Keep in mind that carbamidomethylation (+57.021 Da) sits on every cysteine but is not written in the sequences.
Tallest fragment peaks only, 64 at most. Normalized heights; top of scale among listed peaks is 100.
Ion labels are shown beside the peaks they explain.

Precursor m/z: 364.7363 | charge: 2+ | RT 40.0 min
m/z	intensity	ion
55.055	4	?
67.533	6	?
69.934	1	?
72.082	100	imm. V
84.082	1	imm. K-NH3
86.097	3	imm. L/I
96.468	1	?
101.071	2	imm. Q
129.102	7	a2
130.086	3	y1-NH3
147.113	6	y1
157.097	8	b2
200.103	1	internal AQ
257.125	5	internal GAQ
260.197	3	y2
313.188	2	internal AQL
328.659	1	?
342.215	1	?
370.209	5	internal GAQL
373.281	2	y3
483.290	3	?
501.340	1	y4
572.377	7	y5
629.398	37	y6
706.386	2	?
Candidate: VGAQLLK - near certain
Modified residues: none
Calculated monoisotopic mass: 727.4592 Da
Precursor mass error: -1.6 ppm
Matched intensity: 91%
Protein match: Vgln-1 (WBGene00273756, A0A2A6B6I8)
Observed mass: 727.458 Da

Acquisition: The study's record names Caenorhabditis briggsae and Pristionchus pacificus. The study tests whether the nematode GTSF-1 binds the RNA-dependent RNA polymerase RRF-3, rather than PIWI, across nematode species, and maps the binding domain. Immunoprecipitation with mass spectrometry of GTSF-1 from gravid adult lysates of C. briggsae and P. pacificus was compared with rabbit IgG control pull-downs or gtsf-1 deletion animals, with 4 biological replicates. Sample conditions: material: whole animals (gravid adults); genotype: wild type; treatment: IgG control (rabbit IgG); time: adult; extract: immunoprecipitation. Digestion was done with trypsin. The mass spectrometer used was Q Exactive Plus, with HCD as the fragmentation method.